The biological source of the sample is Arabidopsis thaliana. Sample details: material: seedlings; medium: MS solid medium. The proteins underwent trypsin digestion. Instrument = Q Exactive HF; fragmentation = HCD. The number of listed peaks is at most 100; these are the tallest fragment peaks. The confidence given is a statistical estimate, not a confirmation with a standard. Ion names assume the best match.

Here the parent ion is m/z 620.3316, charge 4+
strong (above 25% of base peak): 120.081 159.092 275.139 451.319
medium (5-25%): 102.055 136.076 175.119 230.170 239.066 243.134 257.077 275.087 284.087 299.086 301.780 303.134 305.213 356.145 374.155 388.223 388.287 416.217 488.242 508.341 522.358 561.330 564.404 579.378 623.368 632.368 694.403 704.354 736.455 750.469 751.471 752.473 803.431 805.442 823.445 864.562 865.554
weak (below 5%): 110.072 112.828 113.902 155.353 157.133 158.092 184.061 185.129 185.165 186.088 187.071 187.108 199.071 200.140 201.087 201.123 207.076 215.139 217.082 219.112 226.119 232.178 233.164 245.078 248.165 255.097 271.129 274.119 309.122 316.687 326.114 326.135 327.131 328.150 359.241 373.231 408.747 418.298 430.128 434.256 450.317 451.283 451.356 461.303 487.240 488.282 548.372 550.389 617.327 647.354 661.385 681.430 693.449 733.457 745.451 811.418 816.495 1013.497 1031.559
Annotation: y1+ at 175.119, y3+ at 359.241, y4+ at 488.282, y5+ at 617.327, y6+ at 704.354, y7+ at 803.431, b3+ at 561.330, b4+ at 632.368, b5+ at 745.451, b6+ at 816.495, y1-NH3+ at 158.092, E immonium at 102.055, whole tag at 305.213
Best hit: [+304.2071]-GQAAIALSSGEASDIVSEELAR [high, 90%]
PTMs: a TMTpro tag on the N-terminus | Chemical formula: C98[13C]7H177N27[15N]2O39 | Calculated mass: 2477.2934 Da | Backbone bonds with an ion: 10 of 21 | Order not fixed by the main ion series: G1-A3, L7-I15, L20-A21